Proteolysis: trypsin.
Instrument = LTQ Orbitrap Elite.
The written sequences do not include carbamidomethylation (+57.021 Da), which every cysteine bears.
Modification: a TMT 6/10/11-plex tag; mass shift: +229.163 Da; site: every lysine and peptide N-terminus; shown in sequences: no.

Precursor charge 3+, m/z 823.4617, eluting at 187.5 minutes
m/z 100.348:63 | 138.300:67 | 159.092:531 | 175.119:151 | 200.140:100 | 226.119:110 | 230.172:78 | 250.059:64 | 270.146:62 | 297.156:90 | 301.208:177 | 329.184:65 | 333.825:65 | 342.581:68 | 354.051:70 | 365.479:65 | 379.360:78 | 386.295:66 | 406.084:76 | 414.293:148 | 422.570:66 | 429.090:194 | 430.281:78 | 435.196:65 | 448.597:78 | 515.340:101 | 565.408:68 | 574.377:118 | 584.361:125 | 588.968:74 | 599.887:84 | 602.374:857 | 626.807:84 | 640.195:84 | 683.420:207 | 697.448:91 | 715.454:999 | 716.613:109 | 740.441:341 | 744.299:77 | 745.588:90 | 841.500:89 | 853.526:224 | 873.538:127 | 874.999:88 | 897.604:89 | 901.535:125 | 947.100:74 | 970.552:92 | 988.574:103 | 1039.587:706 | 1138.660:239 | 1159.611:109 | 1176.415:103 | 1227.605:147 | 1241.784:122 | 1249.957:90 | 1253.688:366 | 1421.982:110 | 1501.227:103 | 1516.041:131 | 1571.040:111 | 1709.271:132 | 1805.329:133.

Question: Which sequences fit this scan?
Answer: AITSLWSNIDVGEIGPQALVR [99%]

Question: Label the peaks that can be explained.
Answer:
- 175.119: y1
- 683.420: y6
- 740.441: y7
- 853.526: y8
- 1039.587: y10
- 1138.660: y11
- 1253.688: y12
- 301.208: b1
- 414.293: b2
- 515.340: b3
- 602.374: b4
- 715.454: b5
- 901.535: b6
- 988.574: b7
- 584.361: b4-18
- 697.448: b5-18
- 970.552: b7-18
- 386.295: a2
- 574.377: a4
- 873.538: a6
- 226.119: internal-PQ
- 297.156: internal-PQA
- 159.092: immonium W
- 230.172: tag ion

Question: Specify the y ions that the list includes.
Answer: y1, y6, y7, y8, y10, y11 and y12.

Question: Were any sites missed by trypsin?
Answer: It has none.

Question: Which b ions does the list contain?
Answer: b1, b2, b3, b4, b5, b6 and b7.